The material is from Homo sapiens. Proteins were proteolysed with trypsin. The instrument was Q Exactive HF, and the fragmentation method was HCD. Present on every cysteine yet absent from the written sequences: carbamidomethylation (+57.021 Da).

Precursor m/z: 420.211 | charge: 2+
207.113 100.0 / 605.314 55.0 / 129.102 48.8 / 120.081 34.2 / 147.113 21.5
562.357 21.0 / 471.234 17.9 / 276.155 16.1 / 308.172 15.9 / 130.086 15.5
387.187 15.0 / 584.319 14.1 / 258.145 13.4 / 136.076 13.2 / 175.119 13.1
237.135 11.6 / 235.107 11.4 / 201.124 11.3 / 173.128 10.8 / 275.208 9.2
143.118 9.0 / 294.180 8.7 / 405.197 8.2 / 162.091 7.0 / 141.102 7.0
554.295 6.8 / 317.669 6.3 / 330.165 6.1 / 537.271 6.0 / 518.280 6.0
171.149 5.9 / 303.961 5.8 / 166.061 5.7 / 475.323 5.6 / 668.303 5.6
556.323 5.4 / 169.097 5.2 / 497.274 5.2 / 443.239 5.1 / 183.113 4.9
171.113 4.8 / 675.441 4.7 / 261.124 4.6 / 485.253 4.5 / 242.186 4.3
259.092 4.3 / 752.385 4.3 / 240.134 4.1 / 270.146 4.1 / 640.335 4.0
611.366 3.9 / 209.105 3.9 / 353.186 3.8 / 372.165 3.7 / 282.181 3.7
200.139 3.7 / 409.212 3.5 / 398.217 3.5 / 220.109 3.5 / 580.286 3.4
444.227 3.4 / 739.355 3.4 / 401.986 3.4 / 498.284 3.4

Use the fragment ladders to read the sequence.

Neutral mass 838.407 Da (precursor m/z 420.211, 2+).

The y series is read from the C-terminus and starts from water plus a proton (19.018):
y1 147.113: +128.095 = K
y2 276.155: +129.042 = E
y3 405.197: +129.042 = E
y4 518.280: +113.083 = L/I
y5 605.314: +87.034 = S
y6 752.385: +147.071 = F
Final y -> MH+: 87.03 = S

Sequence matched: SFSLEEK (theoretical mass 838.407 Da). Note that the steps do not separate L from I.

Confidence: 99%
Explained peaks: imm(F) = 120.081 | y1-H2O = 129.102 | y1-NH3 = 130.086 | y1 = 147.113 | internal SL-CO = 173.128 | internal SL-H2O = 183.113 | internal SL = 201.124 | a2 = 207.113 | b2 = 235.107 | y2-H2O = 258.145 | internal EE = 259.092 | y2 = 276.155 | internal SLE = 330.165 | y3-H2O = 387.187 | y3 = 405.197 | y4 = 518.280 | y5 = 605.314 | y6 = 752.385
Another precursor seems to contribute: VHAYIISSLKK/3 at m/z 420.26, with b2 = 237.135 | y2 = 275.208 | b3 = 308.172 | b4 = 471.234 | y4 = 475.323 | y5 = 562.357 | b5 = 584.319 | y6 = 675.441